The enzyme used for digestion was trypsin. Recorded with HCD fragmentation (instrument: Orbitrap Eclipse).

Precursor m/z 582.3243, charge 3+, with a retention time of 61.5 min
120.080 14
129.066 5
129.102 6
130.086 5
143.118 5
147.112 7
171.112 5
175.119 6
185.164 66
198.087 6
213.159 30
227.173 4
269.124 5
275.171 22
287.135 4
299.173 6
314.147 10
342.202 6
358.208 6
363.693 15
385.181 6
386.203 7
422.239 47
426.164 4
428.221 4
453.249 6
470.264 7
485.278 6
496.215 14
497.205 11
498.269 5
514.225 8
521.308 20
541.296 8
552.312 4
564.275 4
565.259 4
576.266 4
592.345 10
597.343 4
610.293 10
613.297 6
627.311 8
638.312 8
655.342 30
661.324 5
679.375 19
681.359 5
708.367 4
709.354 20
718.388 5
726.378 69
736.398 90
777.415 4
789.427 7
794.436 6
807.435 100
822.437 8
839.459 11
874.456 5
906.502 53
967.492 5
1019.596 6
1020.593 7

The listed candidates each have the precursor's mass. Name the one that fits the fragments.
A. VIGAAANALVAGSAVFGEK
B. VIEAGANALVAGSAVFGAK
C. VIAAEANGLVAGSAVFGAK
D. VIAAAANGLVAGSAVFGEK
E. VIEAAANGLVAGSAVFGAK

Result: B, VIEAGANALVAGSAVFGAK. The b and y ions that match come to 3 for A, 17 for B, 13 for C, 2 for D and 14 for E.

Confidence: very strong
Annotated peaks:
y9+	807.44
y8+	736.40
b8+	726.38
a2+	185.16
y10+	906.50
y4+	422.24
b7+	655.34
b2+	213.16
y3+	275.17
y5+	521.31
b8-NH3+	709.35
y7+	679.38
imm. F	120.08
b9+	839.46
y6+	592.35
AGAN internal	314.15
b7-NH3+	638.31
b6+	541.30
b9-NH3+	822.44
y1+	147.11
b5+	470.26
y9-H2O+	789.43
y11+ isotope	1020.59
y1-H2O+	129.10
b3+	342.20
y11+	1019.60
NAL internal	299.17
VA-CO internal	143.12
AG internal	129.07
VA internal	171.11
y1-NH3+	130.09
y8-H2O+	718.39
b8-H2O+	708.37
AGSA internal	287.14